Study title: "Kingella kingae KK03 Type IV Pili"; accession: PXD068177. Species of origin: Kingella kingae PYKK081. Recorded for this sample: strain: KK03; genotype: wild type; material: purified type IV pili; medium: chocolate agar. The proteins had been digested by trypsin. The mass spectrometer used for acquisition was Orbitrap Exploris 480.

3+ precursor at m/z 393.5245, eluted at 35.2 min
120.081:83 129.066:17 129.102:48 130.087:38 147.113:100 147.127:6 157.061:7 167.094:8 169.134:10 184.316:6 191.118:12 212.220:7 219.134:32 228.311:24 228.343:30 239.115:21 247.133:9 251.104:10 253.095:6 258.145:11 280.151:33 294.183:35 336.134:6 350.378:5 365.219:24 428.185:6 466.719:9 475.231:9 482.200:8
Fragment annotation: y1 147.113, y2 294.183, y3 365.219, y8²⁺ 475.231, b2 129.066, b5 482.200, y1-H2O 129.102, y1-NH3 130.087, y8-NH3²⁺ 466.719, int. TH 239.115, int. HD 253.095, immonium F 120.081
Ranking:
- GATHDGQFAFK 99%
PTMs: none
Formula: C53H75N15O16
Theoretical neutral mass: 1177.5516 Da
Matched intensity: 64%
Backbone bonds with an ion: 6 of 10
Protein match: Tfp pilus assembly protein PilE (NCTC10529_00976, A0AAX2J342)
Location: 82-92
Organism: Kingella kingae